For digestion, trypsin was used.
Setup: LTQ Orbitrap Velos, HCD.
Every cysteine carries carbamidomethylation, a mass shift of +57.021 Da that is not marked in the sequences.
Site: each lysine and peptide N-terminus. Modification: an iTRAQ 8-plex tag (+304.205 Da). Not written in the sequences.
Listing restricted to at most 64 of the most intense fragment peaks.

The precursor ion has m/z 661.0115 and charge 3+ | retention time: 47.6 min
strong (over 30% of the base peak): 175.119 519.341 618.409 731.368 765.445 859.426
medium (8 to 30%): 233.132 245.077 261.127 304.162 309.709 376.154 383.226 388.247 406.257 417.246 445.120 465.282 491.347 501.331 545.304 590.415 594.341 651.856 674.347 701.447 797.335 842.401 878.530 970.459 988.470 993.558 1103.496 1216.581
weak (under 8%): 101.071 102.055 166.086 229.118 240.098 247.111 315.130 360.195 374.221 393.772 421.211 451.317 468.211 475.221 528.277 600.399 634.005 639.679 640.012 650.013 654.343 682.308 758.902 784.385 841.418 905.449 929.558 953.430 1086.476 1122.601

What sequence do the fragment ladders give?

Precursor m/z = 661.0115, charge = 3+, neutral mass = 1980.013 Da.

y fragments, read from the C-terminus, starting with one water and one proton (19.018):
y1 175.119: +156.101 = R
y2 304.162: +129.043 = E
y3 417.246: +113.084 = L/I
y4 545.304: +128.058 = Q
y5 674.347: +129.043 = E
y6 731.368: +57.021 = G
y7 859.426: +128.058 = Q
y8 988.470: +129.044 = E
y9 1103.496: +115.026 = D
y10 1216.581: +113.085 = L/I
From the final y ion to the whole peptide (MH+): 764.44 = a gap, not read here

b series, reading in from the N-terminus, initial value a proton (1.007):
b1 406.257: +405.250 = T with the terminal +304.21
b2 519.341: +113.084 = L/I
b3 618.409: +99.068 = V
b4 765.445: +147.036 = M(+15.99)
b5 878.530: +113.085 = L/I
b6 993.558: +115.028 = D
b7 1122.601: +129.043 = E

Assigned peptide TLVM(+15.99)LDEQGEQLER, theoretical mass 1980.014 Da. Caveat: nothing in these steps tells L from I.

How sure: confident
Explained peaks: 101.071 -> Imm-Q, 102.055 -> Imm-E, 175.119 -> y1, 229.118 -> LD internal, 233.132 -> M(+15.99)L-CO internal, 245.077 -> DE internal, 247.111 -> VM(+15.99) internal, 261.127 -> M(+15.99)L internal, 304.162 -> y2, 315.130 -> EQG internal, 360.195 -> LVM(+15.99) internal, 376.154 -> M(+15.99)LD internal, 406.257 -> b1, 417.246 -> y3, 421.211 -> y7-H2O^2+, 475.221 -> VM(+15.99)LD internal, 491.347 -> a2, 501.331 -> b2-H2O, 519.341 -> b2, 528.277 -> y4-NH3, 545.304 -> y4, 590.415 -> a3, 600.399 -> b3-H2O, 618.409 -> b3, 639.679 -> prec-CH4SO^3+, 640.012 -> prec-CH4SO^3+ 13C, 674.347 -> y5, 682.308 -> y11^2+, 701.447 -> b4-CH4SO, 731.368 -> y6, 765.445 -> b4, 841.418 -> y7-H2O, 842.401 -> y7-NH3, 859.426 -> y7, 878.530 -> b5, 929.558 -> b6-CH4SO, 970.459 -> y8-H2O, 988.470 -> y8, 993.558 -> b6, 1086.476 -> y9-NH3, 1103.496 -> y9, 1122.601 -> b7, 1216.581 -> y10